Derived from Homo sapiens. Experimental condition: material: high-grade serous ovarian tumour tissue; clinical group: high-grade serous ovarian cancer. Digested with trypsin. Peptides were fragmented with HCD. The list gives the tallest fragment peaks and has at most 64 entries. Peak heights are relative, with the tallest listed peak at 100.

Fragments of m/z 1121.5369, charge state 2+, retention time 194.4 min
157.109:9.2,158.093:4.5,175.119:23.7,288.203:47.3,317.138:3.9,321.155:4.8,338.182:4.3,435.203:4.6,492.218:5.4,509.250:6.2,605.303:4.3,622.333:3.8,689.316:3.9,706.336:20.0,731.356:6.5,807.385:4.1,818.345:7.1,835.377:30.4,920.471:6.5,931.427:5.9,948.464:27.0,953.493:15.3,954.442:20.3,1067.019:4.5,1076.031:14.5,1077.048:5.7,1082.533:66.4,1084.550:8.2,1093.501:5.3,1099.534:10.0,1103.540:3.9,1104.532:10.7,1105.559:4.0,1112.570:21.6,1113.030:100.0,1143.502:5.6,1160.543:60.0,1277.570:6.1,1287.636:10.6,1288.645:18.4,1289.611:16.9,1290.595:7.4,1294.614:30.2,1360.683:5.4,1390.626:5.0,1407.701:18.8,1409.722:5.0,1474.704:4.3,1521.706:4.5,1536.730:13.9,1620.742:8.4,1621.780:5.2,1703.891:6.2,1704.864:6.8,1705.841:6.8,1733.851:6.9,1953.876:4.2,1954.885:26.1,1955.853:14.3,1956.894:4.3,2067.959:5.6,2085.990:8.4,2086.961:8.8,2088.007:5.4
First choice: RC(+57.02)FIEEIPDETMVIGNYR
Estimated probability: 99%
Competing matches: -
PTMs: carbamidomethylation on C2; Share of listed intensity explained: 60%; Protein: Transmembrane emp24 domain-containing protein 4 (TMED4, Q7Z7H5); Position in protein: 40-57; Organism: Homo sapiens
Ions assigned:
y1-H2O: 157.11
y1-NH3: 158.09
y1: 175.12
b2: 317.14
y2-NH3: 321.16
y2: 338.18
y3-NH3: 435.20
y4-NH3: 492.22
y4: 509.25
y5-NH3: 605.30
y5: 622.33
b5-NH3: 689.32
b5: 706.34
a6: 807.39
b6-NH3: 818.35
b6: 835.38
a7: 920.47
b7-NH3: 931.43
b7: 948.46
y8: 953.49
y9: 1082.53
precursor-NH3(2+): 1113.03
b9: 1160.54
y11: 1294.61
b11: 1390.63
y12: 1407.70
y13: 1536.73
b13: 1620.74
b17: 2067.96
y17: 2085.99